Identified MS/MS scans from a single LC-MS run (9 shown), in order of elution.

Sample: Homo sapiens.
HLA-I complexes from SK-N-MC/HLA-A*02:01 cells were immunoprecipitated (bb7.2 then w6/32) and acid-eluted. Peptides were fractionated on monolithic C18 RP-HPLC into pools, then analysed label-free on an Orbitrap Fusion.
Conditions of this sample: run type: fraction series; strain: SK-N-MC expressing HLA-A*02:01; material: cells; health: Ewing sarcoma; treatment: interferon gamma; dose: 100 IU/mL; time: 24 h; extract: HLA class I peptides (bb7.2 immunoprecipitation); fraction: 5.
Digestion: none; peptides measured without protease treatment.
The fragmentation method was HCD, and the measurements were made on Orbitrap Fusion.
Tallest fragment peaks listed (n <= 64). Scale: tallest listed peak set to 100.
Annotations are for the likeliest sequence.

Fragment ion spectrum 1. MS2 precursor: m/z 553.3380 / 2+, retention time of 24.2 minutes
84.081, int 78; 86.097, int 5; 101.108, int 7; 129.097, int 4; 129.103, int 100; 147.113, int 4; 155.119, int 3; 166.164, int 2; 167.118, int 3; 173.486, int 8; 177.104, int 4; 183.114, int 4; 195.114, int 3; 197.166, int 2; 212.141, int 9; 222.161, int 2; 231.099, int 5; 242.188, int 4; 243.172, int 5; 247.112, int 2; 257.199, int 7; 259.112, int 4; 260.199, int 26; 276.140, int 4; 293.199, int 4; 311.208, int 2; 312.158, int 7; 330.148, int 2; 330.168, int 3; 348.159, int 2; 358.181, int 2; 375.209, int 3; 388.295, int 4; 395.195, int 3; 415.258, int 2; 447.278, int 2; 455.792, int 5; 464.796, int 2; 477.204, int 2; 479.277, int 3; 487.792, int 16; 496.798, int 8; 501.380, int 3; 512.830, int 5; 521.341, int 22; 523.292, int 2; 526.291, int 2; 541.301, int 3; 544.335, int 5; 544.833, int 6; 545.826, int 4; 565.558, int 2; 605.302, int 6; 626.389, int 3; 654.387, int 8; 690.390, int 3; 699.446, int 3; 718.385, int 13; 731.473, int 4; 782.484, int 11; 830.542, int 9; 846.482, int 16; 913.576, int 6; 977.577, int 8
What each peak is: y2 +KI = 260.199; y3 +K = 388.295; y4 +I = 501.380; y6 +TE = 731.473; y7 +V = 830.542; y8 +M[Oxidation] = 977.577; b2 +KM[Oxidation] = 276.140; b3 +V = 375.209; b5 +TE = 605.302; b6 +I = 718.385; b7 +K = 846.482; b8 2+ +K = 487.792; y2-H2O = 242.188; y2-NH3 = 243.172; y8-CH4SO = 913.576; b2-CH4SO = 212.141; b2-NH3 = 259.112; b3-CH4SO = 311.208; b3-NH3 = 358.181; b5-CH4SO = 541.301; b6-CH4SO = 654.387; b7-CH4SO = 782.484; b8-NH3 2+ = 479.277; a1 = 101.108; a6 = 690.390; p-CH4SO 2+ = 521.341; p-H2O 2+ = 544.335; internal VTE-H2O = 312.158; internal M[Oxidation]VT-H2O = 330.148; internal VTE = 330.168; internal M[Oxidation]VT = 348.159; internal M[Oxidation]VTE = 477.204; Imm-K-NH3 = 84.081; Imm-L/I = 86.097; p-H2O 2+ iso1 = 544.833
Leading candidate: KM[Oxidation]VTEIKKI
Est. probability: 0.99
Next best: none close
Mods: oxidation on M2 | Formula: C49H92N12O14S | Precursor error: +3.4 ppm | Explained intensity: 61% | Measured neutral mass: 1104.661 Da | Order taken from the database: T4-E5

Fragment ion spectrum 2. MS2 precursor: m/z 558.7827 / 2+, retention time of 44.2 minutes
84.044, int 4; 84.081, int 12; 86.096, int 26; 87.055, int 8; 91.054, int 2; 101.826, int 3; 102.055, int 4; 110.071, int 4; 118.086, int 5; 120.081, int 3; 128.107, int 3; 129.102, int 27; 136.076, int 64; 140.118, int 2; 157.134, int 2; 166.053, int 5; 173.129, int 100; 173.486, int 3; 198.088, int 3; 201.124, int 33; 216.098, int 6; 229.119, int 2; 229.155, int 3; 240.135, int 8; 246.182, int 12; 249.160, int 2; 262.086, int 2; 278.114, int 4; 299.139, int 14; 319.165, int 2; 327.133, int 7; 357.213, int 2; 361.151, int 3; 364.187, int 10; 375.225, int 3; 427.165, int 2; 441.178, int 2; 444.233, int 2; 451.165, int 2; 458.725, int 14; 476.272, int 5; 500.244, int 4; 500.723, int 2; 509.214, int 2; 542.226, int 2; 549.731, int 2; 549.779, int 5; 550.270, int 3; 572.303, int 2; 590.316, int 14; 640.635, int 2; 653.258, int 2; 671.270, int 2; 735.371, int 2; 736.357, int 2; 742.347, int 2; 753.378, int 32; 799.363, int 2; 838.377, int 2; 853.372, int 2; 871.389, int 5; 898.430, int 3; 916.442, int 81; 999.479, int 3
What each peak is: y1 +V = 118.086; y2 +K = 246.182; y3 +E = 375.225; y4 +T = 476.272; y5 +N = 590.316; y6 +Y = 753.378; y7 +Y = 916.442; y7 2+ = 458.725; b2 +SL = 201.124; b3 +Y = 364.187; b6 +YNT = 742.347; b7 +E = 871.389; b8 +K = 999.479; b8 2+ = 500.244; y2-NH3 = 229.155; y3-H2O = 357.213; y5-H2O = 572.303; y6-H2O = 735.371; y6-NH3 = 736.357; y7-H2O = 898.430; b7-H2O = 853.372; a2 = 173.129; p-H2O 2+ = 549.779; p-NH3 2+ = 550.270; internal NT-H2O = 198.088; internal NT = 216.098; internal YN = 278.114; internal YY-CO = 299.139; internal YY = 327.133; internal YYN = 441.178; internal YYNT = 542.226; Imm-E-H2O = 84.044; Imm-K-NH3 = 84.081; Imm-L/I = 86.096; Imm-N = 87.055; Imm-E = 102.055; Imm-Y = 136.076
Leading candidate: SLYYNTEKV
Est. probability: 0.99
Next best: none close
Mods: none | Formula: C51H77N11O17 | Precursor error: +0.9 ppm | Explained intensity: 84% | Measured neutral mass: 1115.551 Da | Order taken from the database: S1-L2

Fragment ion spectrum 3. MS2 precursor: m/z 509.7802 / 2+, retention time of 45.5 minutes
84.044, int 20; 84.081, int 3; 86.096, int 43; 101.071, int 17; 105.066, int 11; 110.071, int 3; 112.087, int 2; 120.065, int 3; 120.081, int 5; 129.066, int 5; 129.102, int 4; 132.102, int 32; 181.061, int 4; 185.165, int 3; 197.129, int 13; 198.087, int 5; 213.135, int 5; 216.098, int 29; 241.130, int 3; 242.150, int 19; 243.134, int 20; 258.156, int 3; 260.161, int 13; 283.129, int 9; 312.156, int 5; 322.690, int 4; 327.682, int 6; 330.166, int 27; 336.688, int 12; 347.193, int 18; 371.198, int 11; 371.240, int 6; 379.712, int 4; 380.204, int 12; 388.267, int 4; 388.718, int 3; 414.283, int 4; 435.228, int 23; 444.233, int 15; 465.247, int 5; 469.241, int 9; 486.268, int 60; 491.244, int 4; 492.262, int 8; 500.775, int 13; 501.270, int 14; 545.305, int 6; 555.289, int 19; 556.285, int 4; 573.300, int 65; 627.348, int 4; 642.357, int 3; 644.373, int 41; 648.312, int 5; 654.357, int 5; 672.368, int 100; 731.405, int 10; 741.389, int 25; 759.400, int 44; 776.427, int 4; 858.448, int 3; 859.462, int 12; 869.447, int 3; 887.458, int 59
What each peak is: y1 +I = 132.102; y2 +Q = 260.161; y3 +S = 347.193; b2 +RT = 258.156; b3 +L = 371.240; b4 +D = 486.268; b5 +S = 573.300; b6 +V = 672.368; b6 2+ = 336.688; b7 +S = 759.400; b7 2+ = 380.204; b8 +Q = 887.458; b8 2+ = 444.233; y2-H2O = 242.150; y2-NH3 = 243.134; y3-NH3 = 330.166; b2-NH3 = 241.130; b4-NH3 = 469.241; b5-H2O = 555.289; b6-H2O = 654.357; b6-H2O 2+ = 327.682; b7-H2O = 741.389; b7-H2O 2+ = 371.198; b8-H2O = 869.447; b8-H2O 2+ = 435.228; a5 = 545.305; a6 = 644.373; a7 = 731.405; a8 = 859.462; p-H2O 2+ = 500.775; p-NH3 2+ = 501.270; internal SQ-H2O = 198.087; internal SQ = 216.098; Imm-Q-NH3 = 84.044; Imm-L/I = 86.096; Imm-Q = 101.071; Imm-R-NH3 = 112.087
Leading candidate: RTLDSVSQI
Est. probability: 0.99
Next best: none close
Mods: none | Formula: C42H75N13O16 | Precursor error: +0.4 ppm | Explained intensity: 86% | Measured neutral mass: 1017.546 Da | Order taken from the database: R1-T2

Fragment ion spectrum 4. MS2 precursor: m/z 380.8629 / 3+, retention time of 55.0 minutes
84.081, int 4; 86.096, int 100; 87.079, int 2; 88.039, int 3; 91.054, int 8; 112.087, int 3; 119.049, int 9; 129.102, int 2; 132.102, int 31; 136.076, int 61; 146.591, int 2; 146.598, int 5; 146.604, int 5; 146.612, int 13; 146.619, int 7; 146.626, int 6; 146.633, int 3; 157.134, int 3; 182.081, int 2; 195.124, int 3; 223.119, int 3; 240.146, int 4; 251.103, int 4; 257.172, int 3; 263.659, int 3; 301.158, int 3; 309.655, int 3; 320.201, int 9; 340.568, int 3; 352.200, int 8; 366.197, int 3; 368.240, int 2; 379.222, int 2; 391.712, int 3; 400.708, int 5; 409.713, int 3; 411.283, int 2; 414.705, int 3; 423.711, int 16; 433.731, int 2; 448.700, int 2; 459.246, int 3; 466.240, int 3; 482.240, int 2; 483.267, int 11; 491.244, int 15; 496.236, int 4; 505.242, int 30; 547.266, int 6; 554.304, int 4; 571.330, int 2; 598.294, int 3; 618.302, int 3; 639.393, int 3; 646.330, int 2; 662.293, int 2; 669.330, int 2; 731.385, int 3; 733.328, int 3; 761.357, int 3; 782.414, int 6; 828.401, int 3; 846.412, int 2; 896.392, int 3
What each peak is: y1 +L = 132.102; b4 = 547.266; b5 +A = 618.302; b5 2+ = 309.655; b6 +L = 731.385; b6 2+ = 366.197; b7 +D = 846.412; b7 2+ = 423.711; b8 2+ +Y = 505.242; b2-CH4SO = 240.146; b3-CH4SO = 368.240; b4-CH4SO = 483.267; b5-CH4SO = 554.304; b7-CH4SO = 782.414; b7-H2O = 828.401; b7-H2O 2+ = 414.705; b8-H2O 2+ = 496.236; Imm-K-NH3 = 84.081; Imm-L/I = 86.096; Imm-D = 88.039; Imm-R-NH3 = 112.087; Imm-Y = 136.076
Leading candidate: RM[Oxidation]KDALDYL
Est. probability: 0.99
Next best: none close
Mods: oxidation on M2 | Formula: C49H81N13O16S | Precursor error: +2.1 ppm | Explained intensity: 64% | Measured neutral mass: 1139.567 Da | Order taken from the database: R1-D4

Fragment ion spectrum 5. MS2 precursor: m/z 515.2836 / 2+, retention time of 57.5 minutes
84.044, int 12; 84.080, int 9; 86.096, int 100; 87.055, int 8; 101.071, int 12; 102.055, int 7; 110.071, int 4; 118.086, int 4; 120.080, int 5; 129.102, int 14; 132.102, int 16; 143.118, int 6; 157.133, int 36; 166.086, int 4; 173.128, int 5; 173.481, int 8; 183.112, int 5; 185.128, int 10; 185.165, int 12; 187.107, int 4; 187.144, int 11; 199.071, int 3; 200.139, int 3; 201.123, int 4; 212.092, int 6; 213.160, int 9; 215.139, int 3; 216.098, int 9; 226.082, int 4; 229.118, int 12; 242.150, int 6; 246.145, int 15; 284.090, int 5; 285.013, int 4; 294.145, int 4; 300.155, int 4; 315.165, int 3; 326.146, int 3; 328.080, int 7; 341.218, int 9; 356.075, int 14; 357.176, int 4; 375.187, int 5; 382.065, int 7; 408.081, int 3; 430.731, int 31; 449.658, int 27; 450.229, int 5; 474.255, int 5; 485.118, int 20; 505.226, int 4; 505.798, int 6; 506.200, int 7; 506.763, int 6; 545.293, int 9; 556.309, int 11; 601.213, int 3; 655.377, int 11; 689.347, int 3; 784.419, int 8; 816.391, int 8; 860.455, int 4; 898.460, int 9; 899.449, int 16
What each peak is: y1 +L = 132.102; y2 +N = 246.145; y3 +E = 375.187; y4 +V = 474.255; y6 +SQ = 689.347; b2 +VL = 213.160; b3 +Q = 341.218; b5 +SQ = 556.309; b6 +V = 655.377; b7 +E = 784.419; b8 +N = 898.460; y2-NH3 = 229.118; y3-H2O = 357.176; a2 = 185.165; internal SQV = 315.165; Imm-E-H2O = 84.044; Imm-L/I = 86.096; Imm-N = 87.055; Imm-Q = 101.071; Imm-E = 102.055
Leading candidate: VLQSQVENL
Est. probability: 0.99
Next best: none close
Mods: none | Formula: C44H76N12O16 | Precursor error: +2.4 ppm | Explained intensity: 43% | Measured neutral mass: 1028.553 Da | Order taken from the database: V1-L2, S4-Q5

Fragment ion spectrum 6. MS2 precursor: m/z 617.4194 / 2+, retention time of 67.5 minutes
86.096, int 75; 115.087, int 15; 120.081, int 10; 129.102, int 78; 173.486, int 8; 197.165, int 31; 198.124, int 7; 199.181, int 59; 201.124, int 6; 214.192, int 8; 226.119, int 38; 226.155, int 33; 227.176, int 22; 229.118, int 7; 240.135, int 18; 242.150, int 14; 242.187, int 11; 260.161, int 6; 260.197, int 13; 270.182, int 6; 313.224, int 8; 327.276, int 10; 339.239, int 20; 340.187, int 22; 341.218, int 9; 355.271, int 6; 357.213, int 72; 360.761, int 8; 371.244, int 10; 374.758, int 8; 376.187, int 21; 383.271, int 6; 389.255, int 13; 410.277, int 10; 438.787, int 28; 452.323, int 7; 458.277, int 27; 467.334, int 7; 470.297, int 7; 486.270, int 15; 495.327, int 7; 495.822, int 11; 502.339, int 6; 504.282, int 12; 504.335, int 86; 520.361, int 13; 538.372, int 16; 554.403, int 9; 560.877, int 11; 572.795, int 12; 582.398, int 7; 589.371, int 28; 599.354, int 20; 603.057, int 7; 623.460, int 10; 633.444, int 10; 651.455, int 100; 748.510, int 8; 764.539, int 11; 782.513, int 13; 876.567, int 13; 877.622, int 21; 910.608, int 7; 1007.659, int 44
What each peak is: y2 +QL = 260.161; y3 +P = 357.213; y4 +I = 470.297; y7 +IKA = 782.513; y8 +K = 910.608; y9 +P = 1007.659; y9 2+ = 504.335; y10 2+ +L = 560.877; b2 +IL = 227.176; b4 +PK = 452.323; b7 +IKA = 764.539; b8 +I = 877.622; y2-H2O = 242.150; y3-NH3 = 340.187; y9-NH3 2+ = 495.822; a2 = 199.181; internal IKA = 313.224; internal LPK = 339.239; internal KAIP = 410.277; internal PKIK = 467.334; internal PKIKA = 538.372; internal PKIKAI = 651.455; Imm-L/I = 86.096
Leading candidate: ILPKIKAIPQL
Est. probability: 0.99
Next best: none close
Mods: none | Formula: C60H108N14O13 | Precursor error: +1.8 ppm | Explained intensity: 52% | Measured neutral mass: 1232.824 Da | Order taken from the database: I5-A7, Q10-L11

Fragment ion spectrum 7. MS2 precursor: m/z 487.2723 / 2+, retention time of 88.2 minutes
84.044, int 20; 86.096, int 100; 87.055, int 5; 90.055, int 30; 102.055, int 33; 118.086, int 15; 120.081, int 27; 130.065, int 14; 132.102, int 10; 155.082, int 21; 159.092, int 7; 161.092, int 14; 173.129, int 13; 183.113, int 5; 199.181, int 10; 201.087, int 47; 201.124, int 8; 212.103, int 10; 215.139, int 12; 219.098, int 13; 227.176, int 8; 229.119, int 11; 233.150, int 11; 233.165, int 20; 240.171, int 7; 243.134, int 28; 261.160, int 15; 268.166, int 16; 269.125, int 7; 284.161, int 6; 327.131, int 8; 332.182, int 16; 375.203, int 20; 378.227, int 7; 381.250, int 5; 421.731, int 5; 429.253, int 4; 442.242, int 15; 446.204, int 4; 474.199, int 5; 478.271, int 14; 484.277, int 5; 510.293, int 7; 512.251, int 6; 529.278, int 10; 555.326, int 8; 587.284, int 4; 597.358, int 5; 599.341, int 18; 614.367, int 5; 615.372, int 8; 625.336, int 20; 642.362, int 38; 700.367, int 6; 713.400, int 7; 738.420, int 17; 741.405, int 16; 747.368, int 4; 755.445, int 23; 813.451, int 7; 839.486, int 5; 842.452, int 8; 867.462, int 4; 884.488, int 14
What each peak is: y1 +A = 90.055; y2 +E = 219.098; y3 +L = 332.182; y6 +PGI = 599.341; b2 +FL = 261.160; b3 +N = 375.203; b5 +PG = 529.278; b6 +I = 642.362; b7 +L = 755.445; b8 +E = 884.488; y2-H2O = 201.087; y5-H2O = 484.277; b5-NH3 = 512.251; b6-NH3 = 625.336; b7-NH3 = 738.420; b8-NH3 = 867.462; a2 = 233.165; a6 = 614.367; p-H2O 2+ = 478.271; internal PG = 155.082; internal IL-CO = 199.181; internal NP = 212.103; internal LE-CO = 215.139; internal IL = 227.176; internal LE = 243.134; internal PGI = 268.166; internal NPG = 269.125; internal PGIL = 381.250; internal PGILE = 510.293; Imm-E-H2O = 84.044; Imm-L/I = 86.096; Imm-N = 87.055; Imm-E = 102.055; Imm-F = 120.081
Leading candidate: FLNPGILEA
Est. probability: 0.99
Next best: none close
Mods: none | Formula: C46H72N10O13 | Precursor error: +2.1 ppm | Explained intensity: 72% | Measured neutral mass: 972.530 Da | Order taken from the database: F1-L2, P4-G5

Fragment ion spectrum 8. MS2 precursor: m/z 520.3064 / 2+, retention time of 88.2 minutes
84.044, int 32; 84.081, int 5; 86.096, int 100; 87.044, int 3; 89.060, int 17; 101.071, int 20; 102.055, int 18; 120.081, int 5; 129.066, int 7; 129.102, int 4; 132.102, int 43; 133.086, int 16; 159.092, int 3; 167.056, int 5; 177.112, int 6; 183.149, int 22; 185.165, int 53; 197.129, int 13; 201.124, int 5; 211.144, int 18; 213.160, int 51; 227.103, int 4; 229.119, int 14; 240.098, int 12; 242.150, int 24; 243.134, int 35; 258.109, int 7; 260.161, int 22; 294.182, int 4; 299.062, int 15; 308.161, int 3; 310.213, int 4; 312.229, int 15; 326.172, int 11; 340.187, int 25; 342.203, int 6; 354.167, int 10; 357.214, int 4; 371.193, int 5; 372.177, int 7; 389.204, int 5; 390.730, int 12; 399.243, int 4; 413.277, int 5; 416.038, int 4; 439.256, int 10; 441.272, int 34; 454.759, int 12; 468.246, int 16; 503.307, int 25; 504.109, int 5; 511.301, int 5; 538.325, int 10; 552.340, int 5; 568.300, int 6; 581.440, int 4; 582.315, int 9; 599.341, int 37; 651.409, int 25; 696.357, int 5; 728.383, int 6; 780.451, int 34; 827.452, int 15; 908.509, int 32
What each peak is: y1 +L = 132.102; y2 +Q = 260.161; y3 +E = 389.204; y5 +PL = 599.341; y6 +E = 728.383; y7 +V = 827.452; b2 +VI = 213.160; b3 +V = 312.229; b4 +E = 441.272; b5 +P = 538.325; b6 +L = 651.409; b7 +E = 780.451; b8 +Q = 908.509; y2-H2O = 242.150; y2-NH3 = 243.134; y3-H2O = 371.193; y3-NH3 = 372.177; y5-NH3 = 582.315; a2 = 185.165; a4 = 413.277; p-H2O 2+ = 511.301; internal PL-CO = 183.149; internal VE-CO = 201.124; internal PL = 211.144; internal EP = 227.103; internal VE = 229.119; internal EQ-H2O = 240.098; internal EQ = 258.109; internal VEP-H2O = 308.161; internal VEP = 326.172; internal EPL = 340.187; internal IVE = 342.203; internal IVEP = 439.256; internal PLEQ = 468.246; Imm-E-H2O = 84.044; Imm-L/I = 86.096; Imm-Q = 101.071; Imm-E = 102.055
Leading candidate: VIVEPLEQL
Est. probability: 0.99
Next best: none close
Mods: none | Formula: C48H82N10O15 | Precursor error: +2.1 ppm | Explained intensity: 80% | Measured neutral mass: 1038.598 Da | Order taken from the database: V1-I2

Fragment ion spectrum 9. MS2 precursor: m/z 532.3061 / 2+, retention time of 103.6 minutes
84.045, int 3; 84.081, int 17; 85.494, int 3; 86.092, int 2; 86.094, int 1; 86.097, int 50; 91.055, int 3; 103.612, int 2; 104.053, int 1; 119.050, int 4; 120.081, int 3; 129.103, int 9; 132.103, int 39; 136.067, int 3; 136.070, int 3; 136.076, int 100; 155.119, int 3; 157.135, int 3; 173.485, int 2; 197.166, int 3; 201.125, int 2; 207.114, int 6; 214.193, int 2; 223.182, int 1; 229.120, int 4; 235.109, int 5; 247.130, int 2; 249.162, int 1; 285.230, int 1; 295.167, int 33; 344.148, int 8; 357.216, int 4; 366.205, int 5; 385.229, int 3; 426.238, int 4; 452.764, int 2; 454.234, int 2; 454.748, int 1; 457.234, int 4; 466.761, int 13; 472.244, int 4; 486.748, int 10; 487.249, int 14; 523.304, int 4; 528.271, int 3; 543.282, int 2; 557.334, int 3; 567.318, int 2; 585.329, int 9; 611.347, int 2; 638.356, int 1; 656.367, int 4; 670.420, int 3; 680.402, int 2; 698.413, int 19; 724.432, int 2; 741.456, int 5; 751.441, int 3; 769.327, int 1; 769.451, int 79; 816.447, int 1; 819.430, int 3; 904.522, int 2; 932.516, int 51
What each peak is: y1 +L = 132.103; y2 +Y = 295.167; y3 +A = 366.205; b3 +KLD = 357.216; b4 +D = 472.244; b5 +L = 585.329; b6 +L = 698.413; b7 +A = 769.451; b7 2+ = 385.229; b8 +Y = 932.516; b8 2+ = 466.761; b4-H2O = 454.234; b5-H2O = 567.318; b6-H2O = 680.402; b7-H2O = 751.441; a2 = 214.193; a5 = 557.334; a6 = 670.420; a7 = 741.456; a8 = 904.522; p-H2O 2+ = 523.304; internal LD-CO = 201.125; internal AY-CO = 207.114; internal LD = 229.120; internal AY = 235.109; internal LDD = 344.148; internal LDDL = 457.234; Imm-K-NH3 = 84.081; Imm-L/I = 86.097; Imm-Y = 136.076
Leading candidate: KLDDLLAYL
Est. probability: 0.99
Next best: none close
Mods: none | Formula: C50H82N10O15 | Precursor error: +1.4 ppm | Explained intensity: 82% | Measured neutral mass: 1062.598 Da | Order taken from the database: K1-D3